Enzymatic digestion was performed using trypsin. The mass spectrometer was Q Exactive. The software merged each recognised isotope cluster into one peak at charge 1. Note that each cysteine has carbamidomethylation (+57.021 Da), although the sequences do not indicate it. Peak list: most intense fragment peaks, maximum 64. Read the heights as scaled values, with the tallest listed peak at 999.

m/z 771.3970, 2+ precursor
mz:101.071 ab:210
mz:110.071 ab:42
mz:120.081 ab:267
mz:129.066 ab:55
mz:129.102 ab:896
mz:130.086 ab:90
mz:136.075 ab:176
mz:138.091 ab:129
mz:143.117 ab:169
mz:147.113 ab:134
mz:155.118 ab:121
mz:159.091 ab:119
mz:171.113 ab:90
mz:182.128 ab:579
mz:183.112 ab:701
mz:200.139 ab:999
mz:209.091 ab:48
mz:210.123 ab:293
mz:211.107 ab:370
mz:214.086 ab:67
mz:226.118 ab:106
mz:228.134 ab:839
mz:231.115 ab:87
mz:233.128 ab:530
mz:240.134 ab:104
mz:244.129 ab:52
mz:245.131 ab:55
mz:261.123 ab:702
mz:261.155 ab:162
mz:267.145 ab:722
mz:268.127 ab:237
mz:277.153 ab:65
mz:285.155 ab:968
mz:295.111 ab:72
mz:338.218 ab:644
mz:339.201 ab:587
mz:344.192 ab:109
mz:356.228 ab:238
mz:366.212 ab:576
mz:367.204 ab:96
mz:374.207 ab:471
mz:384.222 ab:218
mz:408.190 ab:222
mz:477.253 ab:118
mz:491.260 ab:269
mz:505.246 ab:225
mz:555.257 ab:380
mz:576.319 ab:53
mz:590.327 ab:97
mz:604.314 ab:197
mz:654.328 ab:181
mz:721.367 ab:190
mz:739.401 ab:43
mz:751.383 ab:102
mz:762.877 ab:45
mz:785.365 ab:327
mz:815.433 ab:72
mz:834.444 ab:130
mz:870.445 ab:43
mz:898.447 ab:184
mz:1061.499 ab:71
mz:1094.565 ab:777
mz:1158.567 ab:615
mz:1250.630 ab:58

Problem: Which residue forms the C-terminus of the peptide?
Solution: Lysine, symbol K.

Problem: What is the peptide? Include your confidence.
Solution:
1. QVGVPYIMVFM(ox)NK (confidence 99%)

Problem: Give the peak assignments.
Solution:
101.071	a1
120.081	Imm-F
129.102	y1-H2O
130.086	y1-NH3
136.075	Imm-Y
147.113	y1
200.139	a2
210.123	b2-H2O
211.107	b2-NH3
228.134	b2
231.115	int(MV)
233.128	int(PY-CO)
244.129	y2-NH3
245.131	int(IM)
261.123	int(PY)
261.155	y2
267.145	b3-H2O
268.127	b3-NH3
277.153	int(YI)
285.155	b3
295.111	int(FM(ox))
344.192	y3-CH4SO
356.228	a4
366.212	b4-H2O
374.207	int(PYI)
384.222	b4
408.190	y3
491.260	y4-CH4SO
505.246	int(PYIM)
555.257	y4
590.327	y5-CH4SO
604.314	int(PYIMV)
654.328	y5
721.367	y6-CH4SO
751.383	int(PYIMVF)
762.877	precursor-NH3²⁺
785.365	y6
870.445	b8-H2O
898.447	y7
1094.565	y9-CH4SO
1158.567	y9

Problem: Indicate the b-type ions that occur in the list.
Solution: b2, b3 and b4.

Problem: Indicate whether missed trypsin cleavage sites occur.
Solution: No missed cleavages.